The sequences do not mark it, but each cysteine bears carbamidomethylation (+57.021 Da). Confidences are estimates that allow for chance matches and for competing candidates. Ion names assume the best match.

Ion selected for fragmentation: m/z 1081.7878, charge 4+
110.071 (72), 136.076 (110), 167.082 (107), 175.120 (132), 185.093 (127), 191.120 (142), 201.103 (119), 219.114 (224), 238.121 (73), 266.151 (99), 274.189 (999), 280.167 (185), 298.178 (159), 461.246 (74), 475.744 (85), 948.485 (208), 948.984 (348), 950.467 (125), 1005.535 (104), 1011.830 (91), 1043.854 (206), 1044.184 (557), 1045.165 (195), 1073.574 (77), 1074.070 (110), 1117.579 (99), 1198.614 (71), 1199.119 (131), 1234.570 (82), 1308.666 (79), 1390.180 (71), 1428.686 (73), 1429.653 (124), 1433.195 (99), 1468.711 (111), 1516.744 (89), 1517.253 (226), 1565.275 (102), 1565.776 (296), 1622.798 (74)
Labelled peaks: 175.12 [y1+], 274.19 [y2+], 950.47 [y7+], 475.74 [y7++], 948.49 [y16++], 1073.57 [y18++], 1198.61 [y20++], 1516.74 [y26++], 1565.28 [y27++], 1043.85 [y27+++], 219.11 [b2+], 201.10 [b2-H2O+], 191.12 [a2+], 167.08 [internal-PS-H2O], 185.09 [internal-PS], 266.15 [internal-PPA], 280.17 [internal-PSL-H2O], 298.18 [internal-PSL], 461.25 [internal-PSLY], 110.07 [imm(H)], 136.08 [imm(Y)], 948.98 [y16++ isotope], 1044.18 [y27+++ isotope], 1074.07 [y18++ isotope], 1199.12 [y20++ isotope], 1517.25 [y26++ isotope], 1565.78 [y27++ isotope]
Peptide: AFAPSLYSGLSTPPASYSMYSHLPVSSLLFSDEEFRDVR (about even)
Neutral mass: 4323.122 Da

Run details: The sample was taken from Homo sapiens. Sample details: material: BCL6 immunocomplex gel band; extract: BCL6 immunoprecipitation, in-gel trypsin digest; treatment: bait: BCL6. The digesting enzyme was trypsin. The mass spectrometer used was Orbitrap Fusion Lumos, with HCD as the fragmentation method.